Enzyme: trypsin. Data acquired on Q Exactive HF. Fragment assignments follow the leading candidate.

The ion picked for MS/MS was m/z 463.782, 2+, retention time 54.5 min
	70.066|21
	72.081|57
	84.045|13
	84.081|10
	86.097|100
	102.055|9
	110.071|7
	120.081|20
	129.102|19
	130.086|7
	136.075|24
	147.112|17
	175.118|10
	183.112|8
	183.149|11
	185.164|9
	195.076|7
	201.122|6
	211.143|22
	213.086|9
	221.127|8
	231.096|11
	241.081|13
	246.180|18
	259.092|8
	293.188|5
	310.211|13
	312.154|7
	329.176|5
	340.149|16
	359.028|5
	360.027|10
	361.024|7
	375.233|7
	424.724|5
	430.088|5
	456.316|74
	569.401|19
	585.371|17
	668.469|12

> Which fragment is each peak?
- y1 +K, 147.112
- y2 +V, 246.180
- y4 +PL, 456.316
- y5 +L, 569.401
- y6 +V, 668.469
- b2 +EE, 259.092
- y1-H2O, 129.102
- y1-NH3, 130.086
- b2-H2O, 241.081
- b3-H2O, 340.149
- a1, 102.055
- a2, 231.096
- internal LP-CO, 183.149
- internal LP, 211.143
- internal VLP, 310.211
- imm(P), 70.066
- imm(V), 72.081
- imm(E-H2O), 84.045
- imm(K-NH3), 84.081
- imm(L/I), 86.097

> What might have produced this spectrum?
  EEVLPLVK	high, 99%